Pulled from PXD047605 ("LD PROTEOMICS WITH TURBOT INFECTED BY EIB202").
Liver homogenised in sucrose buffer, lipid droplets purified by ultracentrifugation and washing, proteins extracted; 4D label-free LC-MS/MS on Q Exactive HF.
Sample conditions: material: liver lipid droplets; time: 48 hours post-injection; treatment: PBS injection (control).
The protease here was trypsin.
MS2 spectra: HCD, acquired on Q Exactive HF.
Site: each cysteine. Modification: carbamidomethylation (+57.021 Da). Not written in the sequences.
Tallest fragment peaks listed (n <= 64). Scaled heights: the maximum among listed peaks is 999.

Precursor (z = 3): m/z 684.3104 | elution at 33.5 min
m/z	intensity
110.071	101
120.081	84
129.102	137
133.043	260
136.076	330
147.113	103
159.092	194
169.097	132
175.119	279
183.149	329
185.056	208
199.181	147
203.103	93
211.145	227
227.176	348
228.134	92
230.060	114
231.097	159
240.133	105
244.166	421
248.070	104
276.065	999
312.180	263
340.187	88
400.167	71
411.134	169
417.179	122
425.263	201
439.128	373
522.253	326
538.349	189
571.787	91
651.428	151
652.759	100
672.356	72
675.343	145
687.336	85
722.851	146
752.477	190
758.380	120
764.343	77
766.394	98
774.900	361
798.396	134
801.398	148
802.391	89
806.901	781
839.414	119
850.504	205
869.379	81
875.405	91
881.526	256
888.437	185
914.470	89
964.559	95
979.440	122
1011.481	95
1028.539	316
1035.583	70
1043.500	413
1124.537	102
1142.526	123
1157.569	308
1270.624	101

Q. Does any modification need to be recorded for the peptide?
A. Affirmative: oxidation on M10.

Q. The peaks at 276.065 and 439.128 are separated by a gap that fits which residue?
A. Peak-to-peak difference 163.063; matches tyrosine (Y), residue mass 163.063.

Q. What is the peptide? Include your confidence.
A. CDYPAACNAM(ox)ETLLIHR
Reliability: 99%
Other possibilities: none in contention

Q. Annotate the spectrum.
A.
H immonium: 110.071
a1: 133.043
Y immonium: 136.076
int PA: 169.097
y1: 175.119
int LL-CO: 199.181
int ET-CO: 203.103
int LL: 227.176
int ET: 231.097
int PAA: 240.133
a2: 248.070
b2: 276.065
y2: 312.180
int PAAC: 400.167
a3: 411.134
y3: 425.263
b3: 439.128
y4: 538.349
y5: 651.428
y11^2+: 687.336
y12^2+: 722.851
y6: 752.477
y13^2+: 758.380
y14-CH4SO^2+: 774.900
y14-NH3^2+: 798.396
y14^2+: 806.901
y7: 881.526
y15^2+: 888.437
y8-CH4SO: 964.559
y8: 1028.539
Likely also present: PLENLEEEGLPK [z=2] - y1 147.113, b2 211.145, y2 244.166, b3 340.187, y6 672.356, y7 801.398, y10 1157.569